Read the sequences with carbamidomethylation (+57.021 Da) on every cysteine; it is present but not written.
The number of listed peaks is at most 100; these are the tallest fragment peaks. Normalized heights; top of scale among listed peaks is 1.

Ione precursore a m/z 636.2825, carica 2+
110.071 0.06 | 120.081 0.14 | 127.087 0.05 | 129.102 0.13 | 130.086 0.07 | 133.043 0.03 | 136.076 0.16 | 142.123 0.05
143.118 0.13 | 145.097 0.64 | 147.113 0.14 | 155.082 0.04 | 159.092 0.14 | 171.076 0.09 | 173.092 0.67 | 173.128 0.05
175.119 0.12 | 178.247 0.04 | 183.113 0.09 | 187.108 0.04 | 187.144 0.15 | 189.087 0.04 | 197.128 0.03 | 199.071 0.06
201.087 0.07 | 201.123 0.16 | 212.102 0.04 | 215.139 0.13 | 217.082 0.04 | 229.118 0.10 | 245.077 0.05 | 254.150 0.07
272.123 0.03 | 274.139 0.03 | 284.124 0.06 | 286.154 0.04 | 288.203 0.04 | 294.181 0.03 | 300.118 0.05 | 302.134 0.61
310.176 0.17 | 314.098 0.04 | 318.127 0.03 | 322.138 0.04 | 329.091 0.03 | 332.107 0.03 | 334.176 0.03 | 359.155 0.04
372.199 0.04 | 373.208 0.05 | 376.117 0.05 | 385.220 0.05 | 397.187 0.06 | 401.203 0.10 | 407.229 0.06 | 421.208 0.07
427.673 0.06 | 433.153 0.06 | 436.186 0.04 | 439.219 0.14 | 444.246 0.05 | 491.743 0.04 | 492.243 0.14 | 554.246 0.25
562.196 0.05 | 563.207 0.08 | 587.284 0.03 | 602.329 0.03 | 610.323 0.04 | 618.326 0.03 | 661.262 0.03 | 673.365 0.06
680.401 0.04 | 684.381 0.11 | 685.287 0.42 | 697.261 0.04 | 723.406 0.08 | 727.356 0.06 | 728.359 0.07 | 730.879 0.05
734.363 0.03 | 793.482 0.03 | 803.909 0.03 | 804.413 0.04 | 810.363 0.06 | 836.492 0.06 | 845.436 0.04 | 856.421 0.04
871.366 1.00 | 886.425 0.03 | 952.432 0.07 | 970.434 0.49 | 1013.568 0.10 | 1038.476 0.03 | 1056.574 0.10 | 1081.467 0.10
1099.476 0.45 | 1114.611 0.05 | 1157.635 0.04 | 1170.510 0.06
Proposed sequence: TAEVWMDEYK
Confidence in the match: 99%
Mods: none
Calculated mass: 1270.5540 Da
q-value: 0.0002
Precursor neutral mass: 1270.550 Da
Order not fixed by the main ion series: none
Peaks accounted for: 871.37 y6; 173.09 b2; 145.10 a2; 302.13 b3; 970.43 y7; 1099.48 y8; 685.29 y5; 554.25 y4; 310.18 y2; 136.08 imm(Y); 201.12 internal EV-CO; 439.22 y3; 159.09 imm(W); 147.11 y1; 129.10 y1-H2O; 1081.47 y8-H2O; 229.12 internal EV; 401.20 b4; 201.09 internal AE; 421.21 y3-H2O; 130.09 y1-NH3; 952.43 y7-H2O; 284.12 b3-H2O; 1170.51 y9; 433.15 internal WMD; 427.67 y6-NH3^2+; 245.08 internal DE; 562.20 internal WMDE; 373.21 a4; 376.12 internal MDE; 436.19 y6^2+; 217.08 internal DE-CO; 155.08 b2-H2O; 286.15 internal VW; 274.14 a3; 587.28 b5; 318.13 internal WM

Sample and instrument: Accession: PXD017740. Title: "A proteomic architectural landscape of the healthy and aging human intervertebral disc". Taxonomy: Homo sapiens. Pulverised disc tissue extracted with 4M GuHCl, ethanol precipitated, reduced/alkylated, trypsin/LysC digested, high-pH reversed-phase fractionated into 4 fractions; nanoLC C18 50 cm, Orbitrap Fusion Lumos, positive DDA, HCD, label-free MaxQuant LFQ. Experimental condition: material: intervertebral disc; extract: 4M guanidine hydrochloride extract, tryptic peptides; fraction: high pH reversed-phase fraction 2. The protein sample was treated with trypsin for digestion. These are HCD spectra acquired on Orbitrap Fusion Lumos.